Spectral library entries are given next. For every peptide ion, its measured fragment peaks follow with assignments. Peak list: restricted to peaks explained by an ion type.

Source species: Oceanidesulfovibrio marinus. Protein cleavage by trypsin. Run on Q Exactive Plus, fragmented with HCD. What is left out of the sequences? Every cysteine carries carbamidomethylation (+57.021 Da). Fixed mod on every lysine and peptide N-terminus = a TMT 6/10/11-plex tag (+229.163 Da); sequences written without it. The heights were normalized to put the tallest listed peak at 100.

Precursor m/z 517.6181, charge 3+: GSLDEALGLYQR
102.055 15.33 = imm. E, 136.076 11.43 = imm. Y, 143.118 7.71 = int. LG-CO, 171.113 5.90 = int. LG, 175.119 23.43 = y1
230.170 6.61 = cleaved tag, 245.077 8.42 = int. DE, 286.150 8.11 = y2-NH3, 292.128 6.36 = int. YQ, 303.177 8.14 = y2
374.223 6.48 = b2, 449.214 4.90 = y3-NH3, 466.240 33.91 = y3, 487.307 14.98 = b3, 579.324 17.35 = y4
602.333 32.89 = b4, 636.346 100.00 = y5, 703.382 6.93 = a5, 731.376 61.62 = b5, 749.430 21.58 = y6
774.418 8.93 = a6, 802.413 54.35 = b6, 820.468 4.21 = y7, 972.521 7.07 = b8
Probability: 0.99

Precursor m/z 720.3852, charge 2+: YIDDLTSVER
158.092 8.62 = y1-NH3, 175.119 100.00 = y1, 230.170 91.52 = cleaved tag, 287.134 15.05 = y2-NH3, 365.238 15.51 = a1
393.233 34.45 = b1, 506.318 15.18 = b2, 621.344 38.53 = b3, 704.393 58.21 = y6, 711.372 27.13 = precursor-H2O(2+)
736.370 63.11 = b4, 819.421 34.00 = y7, 849.451 12.72 = b5, 934.446 10.62 = y8, 1019.522 11.09 = b7-H2O
1037.535 10.97 = b7, 1047.532 18.29 = y9, 1265.639 15.36 = b9
Probability: 0.99